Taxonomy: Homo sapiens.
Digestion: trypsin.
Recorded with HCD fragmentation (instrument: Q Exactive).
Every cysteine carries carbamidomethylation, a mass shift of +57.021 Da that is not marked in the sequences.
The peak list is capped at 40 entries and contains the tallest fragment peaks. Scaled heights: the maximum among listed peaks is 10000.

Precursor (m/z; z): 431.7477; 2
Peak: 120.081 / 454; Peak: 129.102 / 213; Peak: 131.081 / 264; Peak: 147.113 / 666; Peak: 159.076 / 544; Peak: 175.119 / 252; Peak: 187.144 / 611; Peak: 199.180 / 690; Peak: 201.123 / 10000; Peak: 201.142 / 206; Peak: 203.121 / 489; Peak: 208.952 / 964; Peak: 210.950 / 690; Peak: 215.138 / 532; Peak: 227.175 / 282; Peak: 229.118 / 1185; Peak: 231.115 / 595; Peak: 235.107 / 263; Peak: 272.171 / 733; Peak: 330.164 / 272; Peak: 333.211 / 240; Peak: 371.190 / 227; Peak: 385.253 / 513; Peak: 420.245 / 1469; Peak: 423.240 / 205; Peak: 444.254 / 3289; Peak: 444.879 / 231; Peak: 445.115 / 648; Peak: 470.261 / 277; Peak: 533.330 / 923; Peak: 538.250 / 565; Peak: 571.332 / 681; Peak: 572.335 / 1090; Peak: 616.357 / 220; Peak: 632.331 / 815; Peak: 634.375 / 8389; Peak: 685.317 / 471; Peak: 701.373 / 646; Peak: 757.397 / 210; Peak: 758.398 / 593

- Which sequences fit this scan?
  DITLSSVK, 98%

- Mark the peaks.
  129.102 y1-H2O, 147.113 y1, 187.144 int. IT-CO, 201.123 a2, 215.138 int. IT, 229.118 b2, 330.164 b3, 333.211 y3, 420.245 y4, 423.240 parent-NH3++, 533.330 y5, 616.357 y6-H2O, 634.375 y6

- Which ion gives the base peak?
  What appears at m/z 201.123 is a2, namely the first 2 residues (DI), charge 1+, minus CO.

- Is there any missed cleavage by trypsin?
  Zero missed sites.

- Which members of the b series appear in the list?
  b2 and b3.